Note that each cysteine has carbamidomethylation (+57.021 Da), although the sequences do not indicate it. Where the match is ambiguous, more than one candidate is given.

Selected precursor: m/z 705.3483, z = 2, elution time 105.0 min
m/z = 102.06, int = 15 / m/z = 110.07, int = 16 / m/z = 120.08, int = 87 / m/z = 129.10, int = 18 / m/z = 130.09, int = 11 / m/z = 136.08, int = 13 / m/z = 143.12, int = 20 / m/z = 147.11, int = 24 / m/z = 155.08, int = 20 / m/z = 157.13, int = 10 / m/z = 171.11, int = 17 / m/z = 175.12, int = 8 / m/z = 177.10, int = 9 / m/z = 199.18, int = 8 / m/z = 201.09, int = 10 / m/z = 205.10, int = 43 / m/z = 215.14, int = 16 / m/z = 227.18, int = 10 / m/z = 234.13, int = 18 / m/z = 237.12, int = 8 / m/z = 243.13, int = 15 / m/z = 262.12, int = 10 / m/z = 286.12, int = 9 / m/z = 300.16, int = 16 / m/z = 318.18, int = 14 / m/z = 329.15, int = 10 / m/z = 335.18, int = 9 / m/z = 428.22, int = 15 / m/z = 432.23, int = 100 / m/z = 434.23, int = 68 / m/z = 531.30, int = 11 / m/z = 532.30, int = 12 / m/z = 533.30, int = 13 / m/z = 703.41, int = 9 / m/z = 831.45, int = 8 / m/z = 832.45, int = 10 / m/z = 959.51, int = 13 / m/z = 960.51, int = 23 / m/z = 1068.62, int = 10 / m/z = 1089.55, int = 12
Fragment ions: 147.11 (y(1)); 262.12 (b(2)); 129.10 (y(1)-H2O); 130.09 (y(1)-NH3); 234.13 (a(2)); 102.06 (imm. E); 110.07 (imm. H); 120.08 (imm. F)
Candidates:
  NFDFAIAEHFAK, probability 60%

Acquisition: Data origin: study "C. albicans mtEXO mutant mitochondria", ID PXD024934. The specimen is from Candida albicans. Proteolysis: trypsin. Setup: LTQ Orbitrap Elite, HCD.